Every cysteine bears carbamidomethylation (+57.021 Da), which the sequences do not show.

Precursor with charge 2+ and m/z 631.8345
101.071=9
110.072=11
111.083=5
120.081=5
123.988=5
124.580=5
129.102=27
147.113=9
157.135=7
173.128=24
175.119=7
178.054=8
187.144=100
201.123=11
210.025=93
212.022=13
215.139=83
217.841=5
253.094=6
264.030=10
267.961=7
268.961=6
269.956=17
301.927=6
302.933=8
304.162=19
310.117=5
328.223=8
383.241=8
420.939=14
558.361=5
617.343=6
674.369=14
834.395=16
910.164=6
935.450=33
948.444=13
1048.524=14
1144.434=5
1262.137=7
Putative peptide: TLLTCGYAHVK - 99%
Mods: only the fixed ones
Chemical formula: C56H91N15O16S
Calculated monoisotopic mass: 1261.6489 Da
Error: +4.4 ppm
Bond coverage: 7 of 10
Organism: Leishmania tarentolae
Order taken from the database: T1-L2, Y7-A8, H9-V10
Fragment ions: immonium H 110.072, y1-H2O 129.102, y1 147.113, a2 187.144, b2 215.139, b3 328.223, y3 383.241, y5 617.343, y6 674.369, y7 834.395, y8 935.450, y9 1048.524

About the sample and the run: Species in the dataset: Leishmania tarentolae and Trypanosoma cruzi cruzi. The peptides come from proteins digested with trypsin. MS instrument: Q Exactive.